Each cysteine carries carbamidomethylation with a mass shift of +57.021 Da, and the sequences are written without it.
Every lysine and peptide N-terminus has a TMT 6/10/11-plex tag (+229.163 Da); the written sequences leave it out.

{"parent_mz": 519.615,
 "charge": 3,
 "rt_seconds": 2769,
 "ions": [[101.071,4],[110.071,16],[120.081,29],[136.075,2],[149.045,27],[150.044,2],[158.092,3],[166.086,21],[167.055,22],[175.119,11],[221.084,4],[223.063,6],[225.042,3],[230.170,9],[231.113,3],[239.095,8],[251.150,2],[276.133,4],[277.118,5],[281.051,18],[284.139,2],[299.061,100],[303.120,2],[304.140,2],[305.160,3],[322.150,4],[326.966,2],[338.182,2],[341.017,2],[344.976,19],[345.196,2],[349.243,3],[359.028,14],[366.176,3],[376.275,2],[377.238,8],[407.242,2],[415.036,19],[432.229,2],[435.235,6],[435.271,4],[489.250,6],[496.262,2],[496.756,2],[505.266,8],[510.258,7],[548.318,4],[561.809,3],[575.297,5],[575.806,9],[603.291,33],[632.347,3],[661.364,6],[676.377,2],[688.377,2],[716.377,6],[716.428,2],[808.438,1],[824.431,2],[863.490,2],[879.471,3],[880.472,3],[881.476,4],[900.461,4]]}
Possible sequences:
1) DSGNLPSHLLQF	very strong, 99%
Modified residues: only the fixed ones
Elemental formula: C67[13C]4H110N17[15N]O21
Calculated monoisotopic mass: 1555.8197 Da
Protein match: Pre-heme d1 synthase (ahbC, A0A6P1ZKS9)
Residues: 23-34
Peptide ends: one end was not made by the enzyme
Order taken from the database: P6-S7, H8-L9
Ions assigned: 101.071 [imm Q], 110.071 [imm H], 120.081 [imm F], 166.086 [y1], 230.170 [cleaved tag], 276.133 [y2-H2O], 277.118 [y2-NH3], 304.140 [internal-PSH-H2O], 322.150 [internal-PSH], 338.182 [internal-SHL], 345.196 [b1], 432.229 [b2], 435.235 [internal-LPSH], 489.250 [b3], 510.258 [b8-H2O++], 548.318 [internal-PSHLL], 575.297 [a4], 575.806 [b9++], 603.291 [b4], 632.347 [b10++], 676.377 [internal-PSHLLQ], 688.377 [a5], 716.377 [b5], 824.431 [y7-NH3], 900.461 [b7]

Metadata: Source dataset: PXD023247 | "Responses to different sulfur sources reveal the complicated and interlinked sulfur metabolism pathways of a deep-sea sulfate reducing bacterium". The material is from Oceanidesulfovibrio marinus. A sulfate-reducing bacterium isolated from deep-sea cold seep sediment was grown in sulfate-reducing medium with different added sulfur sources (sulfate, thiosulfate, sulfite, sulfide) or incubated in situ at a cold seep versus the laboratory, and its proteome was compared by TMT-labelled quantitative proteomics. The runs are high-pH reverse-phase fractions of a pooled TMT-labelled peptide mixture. Sample conditions: run type: fraction series; strain: CS1; material: cells. Protease for the digest: trypsin. Precursors were fragmented using HCD; instrument: Q Exactive Plus.